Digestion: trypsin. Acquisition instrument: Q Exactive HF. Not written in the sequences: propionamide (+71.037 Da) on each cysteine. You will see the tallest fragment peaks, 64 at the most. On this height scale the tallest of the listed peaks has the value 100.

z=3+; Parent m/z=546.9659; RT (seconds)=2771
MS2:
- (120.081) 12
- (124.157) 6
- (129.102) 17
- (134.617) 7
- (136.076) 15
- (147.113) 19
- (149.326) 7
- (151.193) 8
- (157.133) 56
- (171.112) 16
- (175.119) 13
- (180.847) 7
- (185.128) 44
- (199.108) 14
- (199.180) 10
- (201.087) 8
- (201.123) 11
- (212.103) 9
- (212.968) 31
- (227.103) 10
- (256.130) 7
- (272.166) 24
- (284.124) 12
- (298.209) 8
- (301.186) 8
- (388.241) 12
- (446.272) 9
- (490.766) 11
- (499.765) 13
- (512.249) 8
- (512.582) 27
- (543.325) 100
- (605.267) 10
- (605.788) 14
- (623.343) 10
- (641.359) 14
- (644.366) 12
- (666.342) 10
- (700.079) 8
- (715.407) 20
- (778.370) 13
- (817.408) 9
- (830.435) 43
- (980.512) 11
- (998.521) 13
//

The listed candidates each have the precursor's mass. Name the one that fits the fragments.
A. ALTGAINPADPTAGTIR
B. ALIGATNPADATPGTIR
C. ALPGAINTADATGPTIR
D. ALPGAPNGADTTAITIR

B. Looking at matched b and y ions, we get 8 for A, 12 for B, 7 for C and 3 for D.

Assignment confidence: 0.99
What each peak is: 543.325 y5+ | 157.133 a2+ | 185.128 b2+ | 830.435 y8+ | 272.166 y5++ | 715.407 y7+ | 171.112 internal IG | 199.108 internal TP | 641.359 b7+ | 998.521 y10+ | 499.765 y10++ | 175.119 y1+ | 284.124 internal PAD | 644.366 y6+ | 980.512 y10-H2O+ | 490.766 y10-H2O++ | 623.343 b7-H2O+ | 212.103 internal NP | 446.272 y4+ | 298.209 b3+ | 256.130 internal TPG